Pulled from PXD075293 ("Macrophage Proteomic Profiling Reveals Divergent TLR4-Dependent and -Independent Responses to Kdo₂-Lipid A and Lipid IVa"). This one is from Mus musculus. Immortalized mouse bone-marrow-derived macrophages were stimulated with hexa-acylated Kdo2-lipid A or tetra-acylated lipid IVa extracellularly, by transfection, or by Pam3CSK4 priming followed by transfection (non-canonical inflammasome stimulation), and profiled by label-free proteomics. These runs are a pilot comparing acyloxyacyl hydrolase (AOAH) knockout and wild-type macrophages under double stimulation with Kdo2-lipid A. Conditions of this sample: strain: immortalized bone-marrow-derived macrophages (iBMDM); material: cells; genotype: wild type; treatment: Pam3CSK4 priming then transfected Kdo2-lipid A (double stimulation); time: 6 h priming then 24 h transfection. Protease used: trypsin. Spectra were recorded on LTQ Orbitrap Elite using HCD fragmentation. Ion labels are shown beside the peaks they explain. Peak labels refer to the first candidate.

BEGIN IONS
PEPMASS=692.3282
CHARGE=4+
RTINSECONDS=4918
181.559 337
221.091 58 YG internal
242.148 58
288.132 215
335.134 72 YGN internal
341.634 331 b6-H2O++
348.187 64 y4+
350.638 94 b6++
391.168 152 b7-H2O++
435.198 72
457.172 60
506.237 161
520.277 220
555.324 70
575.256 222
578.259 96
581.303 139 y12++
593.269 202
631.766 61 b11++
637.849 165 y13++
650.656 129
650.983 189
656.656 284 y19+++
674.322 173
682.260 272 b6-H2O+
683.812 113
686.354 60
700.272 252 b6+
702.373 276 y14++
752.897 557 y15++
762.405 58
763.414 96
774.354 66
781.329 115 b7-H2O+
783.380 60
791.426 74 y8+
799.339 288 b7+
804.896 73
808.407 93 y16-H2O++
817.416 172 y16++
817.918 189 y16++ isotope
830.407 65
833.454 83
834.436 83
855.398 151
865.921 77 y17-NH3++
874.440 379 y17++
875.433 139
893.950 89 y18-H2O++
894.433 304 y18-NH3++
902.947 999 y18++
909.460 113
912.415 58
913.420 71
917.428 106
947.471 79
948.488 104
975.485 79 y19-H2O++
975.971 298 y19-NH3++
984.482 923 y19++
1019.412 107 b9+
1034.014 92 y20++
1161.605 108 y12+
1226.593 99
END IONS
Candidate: H[+15.9949]IDC[+57.0215]ASVYGNETEIGEALKESVGSGK 35%
Observed mass: 2765.284 Da